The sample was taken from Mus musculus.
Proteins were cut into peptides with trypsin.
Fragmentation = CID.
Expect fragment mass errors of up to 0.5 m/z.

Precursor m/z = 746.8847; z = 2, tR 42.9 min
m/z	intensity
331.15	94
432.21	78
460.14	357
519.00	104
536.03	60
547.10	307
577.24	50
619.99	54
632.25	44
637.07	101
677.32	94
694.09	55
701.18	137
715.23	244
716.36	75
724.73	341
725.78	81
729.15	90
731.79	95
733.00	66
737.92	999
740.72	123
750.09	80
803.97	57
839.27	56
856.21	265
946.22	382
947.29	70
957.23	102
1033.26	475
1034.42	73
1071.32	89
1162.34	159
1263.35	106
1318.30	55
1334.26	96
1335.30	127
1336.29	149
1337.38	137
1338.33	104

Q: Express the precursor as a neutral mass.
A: Result 1491.755 Da; calc: (m/z − 1.00728) × 2.

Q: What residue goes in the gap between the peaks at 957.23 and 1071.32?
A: Gap 114.09: asparagine (N), residue mass 114.04.

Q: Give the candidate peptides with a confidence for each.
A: [+229.1629]-TESPVLTNSC[+57.0215]R
Confidence: very strong, 99%

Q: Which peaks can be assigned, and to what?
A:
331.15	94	b1
432.21	78	a2
460.14	357	b2
519.00	104	a3 or y4-NH3
536.03	60	y4
547.10	307	b3
577.24	50	?
619.99	54	y5-NH3
632.25	44	?
637.07	101	y5
677.32	94	?
694.09	55	?
701.18	137	?
715.23	244	a5
716.36	75	?
724.73	341	?
725.78	81	?
729.15	90	?
731.79	95	?
733.00	66	?
737.92	999	precursor-H2O(2+)
740.72	123	?
750.09	80	y6
803.97	57	?
839.27	56	b6-NH3
856.21	265	b6
946.22	382	y8
947.29	70	y8 13C
957.23	102	b7
1033.26	475	y9
1034.42	73	y9 13C
1071.32	89	b8
1162.34	159	y10
1263.35	106	?
1318.30	55	b10
1334.26	96	?
1335.30	127	?
1336.29	149	?
1337.38	137	?
1338.33	104	?

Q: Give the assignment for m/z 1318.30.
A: m/z 1318.30, ion b10, the first 10 residues (TESPVLTNSC), charge 1+.